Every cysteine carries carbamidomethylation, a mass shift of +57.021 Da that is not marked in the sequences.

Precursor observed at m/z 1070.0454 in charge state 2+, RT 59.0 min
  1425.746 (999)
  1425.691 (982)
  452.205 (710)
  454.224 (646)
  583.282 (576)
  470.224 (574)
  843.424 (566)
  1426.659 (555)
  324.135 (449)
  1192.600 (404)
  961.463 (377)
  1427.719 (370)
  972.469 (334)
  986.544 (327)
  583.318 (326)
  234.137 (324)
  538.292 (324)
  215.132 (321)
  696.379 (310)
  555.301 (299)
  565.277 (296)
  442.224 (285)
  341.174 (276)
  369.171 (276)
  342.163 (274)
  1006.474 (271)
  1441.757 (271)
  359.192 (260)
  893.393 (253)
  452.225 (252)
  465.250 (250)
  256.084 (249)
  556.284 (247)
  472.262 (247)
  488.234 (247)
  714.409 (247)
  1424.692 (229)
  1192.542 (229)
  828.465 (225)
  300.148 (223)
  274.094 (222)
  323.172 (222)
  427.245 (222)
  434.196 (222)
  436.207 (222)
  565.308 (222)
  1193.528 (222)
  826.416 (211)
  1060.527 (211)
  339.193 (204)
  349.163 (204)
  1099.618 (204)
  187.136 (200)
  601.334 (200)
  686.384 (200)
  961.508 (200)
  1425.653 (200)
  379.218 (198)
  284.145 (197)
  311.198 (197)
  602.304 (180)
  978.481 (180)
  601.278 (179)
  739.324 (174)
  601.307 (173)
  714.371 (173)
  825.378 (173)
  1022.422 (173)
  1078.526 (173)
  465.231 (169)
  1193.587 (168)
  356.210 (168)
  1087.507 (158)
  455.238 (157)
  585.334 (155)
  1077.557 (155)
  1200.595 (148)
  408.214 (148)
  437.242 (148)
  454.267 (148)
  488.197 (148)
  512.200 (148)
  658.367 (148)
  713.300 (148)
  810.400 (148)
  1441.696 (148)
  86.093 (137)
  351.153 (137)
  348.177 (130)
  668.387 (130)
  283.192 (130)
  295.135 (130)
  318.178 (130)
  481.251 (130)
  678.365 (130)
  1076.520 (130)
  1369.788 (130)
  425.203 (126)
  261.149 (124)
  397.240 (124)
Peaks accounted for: -
Candidate: unknown

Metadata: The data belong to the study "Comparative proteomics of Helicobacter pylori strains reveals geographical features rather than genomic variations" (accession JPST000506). Experimental condition: organism: Helicobacter pylori. The proteins underwent trypsin digestion.